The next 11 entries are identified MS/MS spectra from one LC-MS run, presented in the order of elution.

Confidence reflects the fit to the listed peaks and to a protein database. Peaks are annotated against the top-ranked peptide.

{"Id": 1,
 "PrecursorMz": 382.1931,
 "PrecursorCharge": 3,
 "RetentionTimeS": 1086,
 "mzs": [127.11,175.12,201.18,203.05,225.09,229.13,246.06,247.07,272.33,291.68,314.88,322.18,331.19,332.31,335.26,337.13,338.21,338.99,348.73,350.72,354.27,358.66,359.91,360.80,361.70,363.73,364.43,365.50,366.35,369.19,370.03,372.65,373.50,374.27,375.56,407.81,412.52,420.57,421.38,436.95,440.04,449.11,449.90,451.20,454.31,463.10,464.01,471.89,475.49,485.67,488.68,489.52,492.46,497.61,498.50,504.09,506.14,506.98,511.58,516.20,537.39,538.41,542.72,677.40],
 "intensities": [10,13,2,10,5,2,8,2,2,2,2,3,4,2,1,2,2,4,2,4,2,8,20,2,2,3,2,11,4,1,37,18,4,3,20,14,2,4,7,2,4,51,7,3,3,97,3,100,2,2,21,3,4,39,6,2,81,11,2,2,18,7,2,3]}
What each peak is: y1 175.12, b2 203.05, y2 322.18, b3 331.19, y6^2+ 350.72, y9^3+ 358.66, y7^2+ 407.81, y3 421.38, y8^2+ 471.89, y4 492.46, y9^2+ 537.39
Possible identities: {"AMQNHAAVFR": "firm"}
Mods: none
Monoisotopic mass: 1143.5607 Da
Cleavages seen: 8 of 9
Observed mass: 1143.557 Da

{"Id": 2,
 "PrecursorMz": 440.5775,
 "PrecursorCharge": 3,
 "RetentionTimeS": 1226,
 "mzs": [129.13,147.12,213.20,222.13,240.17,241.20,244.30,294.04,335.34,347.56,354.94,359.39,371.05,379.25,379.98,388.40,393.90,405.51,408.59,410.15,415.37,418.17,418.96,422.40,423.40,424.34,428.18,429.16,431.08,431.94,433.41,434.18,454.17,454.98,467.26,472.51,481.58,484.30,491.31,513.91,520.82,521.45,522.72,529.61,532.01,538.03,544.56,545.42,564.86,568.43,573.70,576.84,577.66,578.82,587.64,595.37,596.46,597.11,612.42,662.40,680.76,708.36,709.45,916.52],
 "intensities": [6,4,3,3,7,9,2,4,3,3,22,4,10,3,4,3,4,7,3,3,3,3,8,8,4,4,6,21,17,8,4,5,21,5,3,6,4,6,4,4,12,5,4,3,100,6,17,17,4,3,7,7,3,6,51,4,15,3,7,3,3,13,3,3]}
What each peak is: y1-18 129.13, y1 147.12, b2-18 240.17, b2-17 241.20, y6^2+ 354.94, y3 359.39, y7^2+ 418.96, b4-17 467.26, b4 484.30, y9^2+ 532.01, b10^2+ 587.64, y10^2+ 596.46, b5 612.42, y6 708.36, y6 13C 709.45
Possible identities: {"KEPEKYGELVK": "firm"}
Mods: none
Monoisotopic mass: 1318.7133 Da
Cleavages seen: 6 of 10
Observed mass: 1318.711 Da

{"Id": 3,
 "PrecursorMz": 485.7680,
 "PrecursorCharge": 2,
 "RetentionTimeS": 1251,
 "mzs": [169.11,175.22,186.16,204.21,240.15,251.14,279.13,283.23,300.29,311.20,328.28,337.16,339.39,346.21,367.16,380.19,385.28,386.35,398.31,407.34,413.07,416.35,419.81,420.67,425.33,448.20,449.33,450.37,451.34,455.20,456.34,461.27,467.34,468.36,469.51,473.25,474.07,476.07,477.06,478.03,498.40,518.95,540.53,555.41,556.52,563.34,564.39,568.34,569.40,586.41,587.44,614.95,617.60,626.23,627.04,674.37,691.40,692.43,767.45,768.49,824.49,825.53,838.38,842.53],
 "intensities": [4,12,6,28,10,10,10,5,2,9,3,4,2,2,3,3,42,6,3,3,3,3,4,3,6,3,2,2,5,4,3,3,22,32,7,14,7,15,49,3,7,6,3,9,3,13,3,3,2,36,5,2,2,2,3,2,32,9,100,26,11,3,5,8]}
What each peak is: y2-18 186.16, y2 204.21, b3 385.28, b3 13C 386.35, y4-18 398.31, y4 416.35, y5-18 455.20, y5 473.25, precursor-18^2+ 477.06, b4 498.40, b5 555.41, b5 13C 556.52, y6-18 568.34, y6 586.41, y6 13C 587.44, b7 767.45, b7 13C 768.49, b8 824.49, b8 13C 825.53
Possible identities: {"RIDLGPDGK": "firm"}
Mods: none
Monoisotopic mass: 969.5243 Da
Cleavages seen: 5 of 8
Observed mass: 969.521 Da

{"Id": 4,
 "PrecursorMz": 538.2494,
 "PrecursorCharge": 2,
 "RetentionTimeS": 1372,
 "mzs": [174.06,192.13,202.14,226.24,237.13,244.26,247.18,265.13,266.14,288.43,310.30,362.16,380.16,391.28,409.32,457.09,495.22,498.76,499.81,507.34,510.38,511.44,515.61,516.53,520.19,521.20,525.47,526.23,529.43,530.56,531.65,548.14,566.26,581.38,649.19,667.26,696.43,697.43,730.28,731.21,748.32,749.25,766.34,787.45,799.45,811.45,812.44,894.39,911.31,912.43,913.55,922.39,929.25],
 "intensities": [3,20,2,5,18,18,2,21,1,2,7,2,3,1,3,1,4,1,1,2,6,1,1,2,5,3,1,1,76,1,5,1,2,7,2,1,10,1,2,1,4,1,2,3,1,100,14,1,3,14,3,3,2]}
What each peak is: a2 237.13, b2 265.13, y2 310.30, b3 380.16, y3 409.32, b4 495.22, y4 510.38, y4 13C 511.44, precursor-18^2+ 529.43, b5 566.26, y5 581.38, y6 696.43, y6 13C 697.43, b7-18 748.32, b7-18 13C 749.25, b7 766.34, y7 811.45, y7 13C 812.44, b8-18 911.31, y8 912.43, y8 13C 913.55
Possible identities: {"YTDDATVYK": "firm"}
Mods: none
Monoisotopic mass: 1074.4870 Da
Cleavages seen: 7 of 8
Observed mass: 1074.484 Da

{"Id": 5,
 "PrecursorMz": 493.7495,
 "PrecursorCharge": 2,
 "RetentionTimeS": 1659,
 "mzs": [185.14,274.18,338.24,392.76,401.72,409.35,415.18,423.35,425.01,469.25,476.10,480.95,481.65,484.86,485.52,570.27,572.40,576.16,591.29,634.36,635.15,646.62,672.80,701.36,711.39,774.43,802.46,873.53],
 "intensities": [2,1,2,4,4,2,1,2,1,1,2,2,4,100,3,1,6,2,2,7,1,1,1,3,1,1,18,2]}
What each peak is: b2 185.14, y6-18^2+ 392.76, y6^2+ 401.72, precursor-18^2+ 484.86, y4 572.40, y5 701.36, y6 802.46
Possible identities: {"IATEYAYR": "firm"}
Mods: none
Monoisotopic mass: 985.4869 Da
Cleavages seen: 3 of 7
Observed mass: 985.484 Da

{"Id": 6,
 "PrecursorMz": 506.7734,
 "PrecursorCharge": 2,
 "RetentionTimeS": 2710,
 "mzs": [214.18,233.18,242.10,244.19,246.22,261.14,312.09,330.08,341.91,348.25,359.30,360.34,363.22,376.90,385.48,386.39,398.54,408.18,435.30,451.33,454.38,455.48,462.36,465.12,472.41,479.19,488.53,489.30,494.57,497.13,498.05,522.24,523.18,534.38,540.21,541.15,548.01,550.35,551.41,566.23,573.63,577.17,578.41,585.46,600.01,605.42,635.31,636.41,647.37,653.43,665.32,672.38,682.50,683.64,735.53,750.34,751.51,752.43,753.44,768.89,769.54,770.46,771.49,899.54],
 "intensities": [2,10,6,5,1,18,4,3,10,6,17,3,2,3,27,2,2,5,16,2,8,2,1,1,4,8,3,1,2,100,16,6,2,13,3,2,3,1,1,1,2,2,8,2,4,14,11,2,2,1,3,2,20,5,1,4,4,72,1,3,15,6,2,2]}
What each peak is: a2 233.18, b2 261.14, y3 348.25, y7^2+ 376.90, b3 408.18, y4 435.30, b4 479.19, y5 534.38, b5 578.41, y6 605.42, b6-18 647.37, b6 665.32, a7 751.51, y7 752.43, y7 13C 753.44, y8 899.54
Possible identities: {"IFFAVSNSK": "firm"}
Mods: none
Monoisotopic mass: 1011.5389 Da
Cleavages seen: 6 of 8
Observed mass: 1011.532 Da

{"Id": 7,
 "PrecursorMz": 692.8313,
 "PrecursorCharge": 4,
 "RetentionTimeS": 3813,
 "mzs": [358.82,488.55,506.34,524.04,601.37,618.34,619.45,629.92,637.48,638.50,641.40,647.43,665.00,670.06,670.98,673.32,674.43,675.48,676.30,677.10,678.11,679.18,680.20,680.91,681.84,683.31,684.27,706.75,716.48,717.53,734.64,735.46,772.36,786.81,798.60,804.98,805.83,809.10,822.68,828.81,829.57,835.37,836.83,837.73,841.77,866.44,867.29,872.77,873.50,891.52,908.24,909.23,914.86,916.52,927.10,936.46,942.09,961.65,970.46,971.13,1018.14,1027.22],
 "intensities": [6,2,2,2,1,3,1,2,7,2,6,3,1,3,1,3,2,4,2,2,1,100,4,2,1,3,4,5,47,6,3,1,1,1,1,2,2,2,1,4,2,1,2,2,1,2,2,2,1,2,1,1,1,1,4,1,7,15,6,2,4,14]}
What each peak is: y6^2+ 358.82, b20-18^3+ 679.18, b6 683.31, y6 716.48, y6 13C 717.53, b18^2+ 927.10, b19-18^2+ 961.65, b20^2+ 1027.22
Possible identities: {"HIIFDGADADPTGHNYGASIPIEMAR": "good"}
Mods: none
Monoisotopic mass: 2767.3024 Da
Cleavages seen: 3 of 25
Observed mass: 2767.296 Da

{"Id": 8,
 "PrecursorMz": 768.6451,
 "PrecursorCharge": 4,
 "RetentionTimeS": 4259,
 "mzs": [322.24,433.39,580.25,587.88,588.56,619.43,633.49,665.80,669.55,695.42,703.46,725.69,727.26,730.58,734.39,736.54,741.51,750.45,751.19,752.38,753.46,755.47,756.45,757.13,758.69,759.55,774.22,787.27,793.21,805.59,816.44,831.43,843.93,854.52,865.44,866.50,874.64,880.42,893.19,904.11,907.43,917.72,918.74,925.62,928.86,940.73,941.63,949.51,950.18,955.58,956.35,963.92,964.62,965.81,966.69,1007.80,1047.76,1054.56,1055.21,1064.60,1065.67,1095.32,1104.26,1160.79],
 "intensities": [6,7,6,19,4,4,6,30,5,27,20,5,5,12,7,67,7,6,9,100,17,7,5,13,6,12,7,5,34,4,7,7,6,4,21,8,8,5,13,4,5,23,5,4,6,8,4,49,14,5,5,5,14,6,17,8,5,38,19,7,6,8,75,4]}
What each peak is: y2 322.24, y4 580.25, y10^2+ 587.88, b17^3+ 665.80, y5 695.42, b18^3+ 703.46, b19^3+ 736.54, y6 752.38, y6 13C 753.46, b21^3+ 793.21, y7 865.44, y7 13C 866.50, b23^3+ 874.64, b15^2+ 893.19, b24^3+ 917.72, b16-18^2+ 940.73, b16^2+ 949.51, y8 964.62, y8 13C 965.81, b18^2+ 1054.56, b19^2+ 1104.26, b20^2+ 1160.79
Possible identities: {"QLYEALNKYKDTTTDIPIVIGDEEFR": "good"}
Mods: none
Monoisotopic mass: 3070.5499 Da
Cleavages seen: 10 of 25
Observed mass: 3070.551 Da

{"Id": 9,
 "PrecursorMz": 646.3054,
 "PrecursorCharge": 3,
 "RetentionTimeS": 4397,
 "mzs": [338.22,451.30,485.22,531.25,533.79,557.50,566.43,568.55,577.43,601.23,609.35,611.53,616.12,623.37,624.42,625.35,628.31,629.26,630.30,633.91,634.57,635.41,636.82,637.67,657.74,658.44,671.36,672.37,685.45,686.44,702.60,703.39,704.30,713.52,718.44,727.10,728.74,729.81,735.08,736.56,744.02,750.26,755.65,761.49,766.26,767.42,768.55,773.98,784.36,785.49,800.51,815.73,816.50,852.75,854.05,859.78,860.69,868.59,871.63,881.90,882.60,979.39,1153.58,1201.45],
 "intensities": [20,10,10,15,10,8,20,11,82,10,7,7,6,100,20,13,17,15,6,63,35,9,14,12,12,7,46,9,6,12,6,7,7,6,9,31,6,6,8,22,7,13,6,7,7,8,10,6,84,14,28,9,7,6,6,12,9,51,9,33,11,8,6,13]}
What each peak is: y2 338.22, y3 451.30, b5 485.22, y9^2+ 533.79, y4 566.43, y10-18^2+ 568.55, y10^2+ 577.43, b11^2+ 601.23, y5 623.37, y5 13C 624.42, y11^2+ 633.91, b12^2+ 657.74, b6 671.36, b6 13C 672.37, b13^2+ 686.44, y12^2+ 727.10, b14-18^2+ 735.08, y6 736.56, b14^2+ 744.02, b7-18 766.26, b7-17 767.42, b7 or y13^2+ 784.36, b15^2+ 800.51, y15^2+ 868.59, b8 871.63, b16^2+ 881.90, y8 979.39, y10 1153.58, b11 1201.45
Possible identities: {"SNPADWISSDQLGDLYR": "firm"}
Mods: none
Monoisotopic mass: 1935.8963 Da
Cleavages seen: 12 of 16
Observed mass: 1935.894 Da

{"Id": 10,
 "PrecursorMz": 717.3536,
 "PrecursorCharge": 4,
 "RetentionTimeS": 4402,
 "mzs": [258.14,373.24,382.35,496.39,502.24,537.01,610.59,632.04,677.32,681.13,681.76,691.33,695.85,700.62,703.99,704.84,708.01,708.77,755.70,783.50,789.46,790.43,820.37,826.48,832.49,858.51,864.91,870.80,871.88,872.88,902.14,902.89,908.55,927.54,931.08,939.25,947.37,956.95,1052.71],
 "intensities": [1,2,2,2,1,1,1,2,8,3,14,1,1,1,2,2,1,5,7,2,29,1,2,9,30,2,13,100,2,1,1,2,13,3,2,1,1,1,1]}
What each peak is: y7^2+ 382.35, y20^3+ 755.70, y21^3+ 789.46, y22-18^3+ or y22-17^3+ 826.48, y22^3+ 832.49, y23-17^3+ or y23-18^3+ 864.91, y23^3+ 870.80, y24^3+ 908.55
Possible identities: {"SGLDETNQEAVDKFLLDLDGTENKSK": "good"}
Mods: none
Monoisotopic mass: 2865.3880 Da
Cleavages seen: 6 of 25
Observed mass: 2865.385 Da

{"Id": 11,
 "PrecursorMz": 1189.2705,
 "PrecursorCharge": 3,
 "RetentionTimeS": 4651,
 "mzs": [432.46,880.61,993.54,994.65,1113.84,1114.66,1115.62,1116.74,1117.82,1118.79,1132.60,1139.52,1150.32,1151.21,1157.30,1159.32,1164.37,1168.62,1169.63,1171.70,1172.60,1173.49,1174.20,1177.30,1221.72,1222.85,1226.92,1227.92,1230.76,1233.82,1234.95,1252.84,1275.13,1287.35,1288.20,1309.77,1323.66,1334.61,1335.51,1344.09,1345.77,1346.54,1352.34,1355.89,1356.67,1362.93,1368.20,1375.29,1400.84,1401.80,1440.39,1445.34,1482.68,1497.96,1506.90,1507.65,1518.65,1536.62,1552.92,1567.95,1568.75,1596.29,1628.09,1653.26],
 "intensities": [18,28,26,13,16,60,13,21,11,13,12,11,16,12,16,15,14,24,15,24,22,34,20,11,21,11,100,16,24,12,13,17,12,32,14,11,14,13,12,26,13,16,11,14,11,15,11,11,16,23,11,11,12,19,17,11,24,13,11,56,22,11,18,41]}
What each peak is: y4 432.46, y8 880.61, y9 993.54, y9 13C 994.65, y20^2+ 1113.84, b10 1114.66, b10 13C 1115.62, b20^2+ 1116.74, b21-18^2+ 1164.37, b21^2+ 1173.49, y11 1221.72, y11 13C 1222.85, y22^2+ 1226.92, b22^2+ 1230.76, b23^2+ 1287.35, b24^2+ 1344.09, b26^2+ 1482.68, y13 or y27^2+ 1497.96, b27^2+ 1518.65, b28^2+ 1567.95, b29^2+ 1596.29, b30^2+ 1653.26
Possible identities: {"LESLEMGKILPEGEGEVQEYIDIIDYAVGLSR": "good"}
Mods: none
Monoisotopic mass: 3564.7909 Da
Cleavages seen: 12 of 31
Observed mass: 3564.790 Da

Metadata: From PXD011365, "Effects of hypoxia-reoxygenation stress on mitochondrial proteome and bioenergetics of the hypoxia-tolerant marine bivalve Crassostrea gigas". Species: Magallana gigas. The study asks how hypoxia-reoxygenation stress changes mitochondrial function and the mitochondrial proteome and phosphoproteome of the hypoxia-tolerant Pacific oyster. Gill mitochondria from oysters exposed to normoxia (control), 24 h hypoxia, or hypoxia followed by 1 h reoxygenation were analysed. Total mitochondrial proteome (n=3 per condition) and phosphoprotein-enriched fractions (n=5 per condition) were measured. The sample: material: gill mitochondria. Proteins were subjected to digestion with trypsin. Spectra were acquired by CID fragmentation. MS2 resolution: low (0.5 m/z tolerance).